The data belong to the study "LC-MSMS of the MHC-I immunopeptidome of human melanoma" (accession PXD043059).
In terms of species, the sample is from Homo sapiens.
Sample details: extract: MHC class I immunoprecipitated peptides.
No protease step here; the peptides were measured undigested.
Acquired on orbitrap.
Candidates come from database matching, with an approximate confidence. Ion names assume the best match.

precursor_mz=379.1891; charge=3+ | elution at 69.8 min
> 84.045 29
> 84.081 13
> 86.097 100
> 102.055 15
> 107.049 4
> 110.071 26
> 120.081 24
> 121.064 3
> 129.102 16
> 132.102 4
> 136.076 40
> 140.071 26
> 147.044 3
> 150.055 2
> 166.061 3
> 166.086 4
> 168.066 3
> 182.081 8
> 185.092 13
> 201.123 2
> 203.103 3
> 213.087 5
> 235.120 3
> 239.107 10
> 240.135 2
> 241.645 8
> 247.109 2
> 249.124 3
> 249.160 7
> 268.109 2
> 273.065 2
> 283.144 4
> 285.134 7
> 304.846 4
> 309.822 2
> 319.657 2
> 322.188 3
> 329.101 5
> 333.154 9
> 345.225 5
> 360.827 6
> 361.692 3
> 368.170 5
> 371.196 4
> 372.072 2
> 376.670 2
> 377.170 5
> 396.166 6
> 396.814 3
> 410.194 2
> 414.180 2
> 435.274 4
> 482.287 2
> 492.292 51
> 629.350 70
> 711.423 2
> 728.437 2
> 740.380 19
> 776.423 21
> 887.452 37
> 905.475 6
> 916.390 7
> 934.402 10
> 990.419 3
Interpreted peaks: 166.086 -> y1+, 322.188 -> y2+, 435.274 -> y3+, 492.292 -> y4+, 629.350 -> y5+, 776.423 -> y6+, 905.475 -> y7+, 887.452 -> y7-H2O+, 213.087 -> b2-H2O+, 102.055 -> a1+, 203.103 -> a2+, 285.134 -> internal FH, 396.166 -> internal EFH-H2O, 414.180 -> internal EFH, 84.045 -> imm E-H2O, 86.097 -> imm L/I, 110.071 -> imm H, 120.081 -> imm F
Suggested sequence: ETEFHGLRF, near certain, 99%
PTMs: none
Formula: C52H74N14O15
Monoisotopic mass: 1134.5458 Da
Precursor error: -0.3 ppm
Share of listed intensity explained: 59%
Backbone bonds with an ion: 7 of 8
Organism: Homo sapiens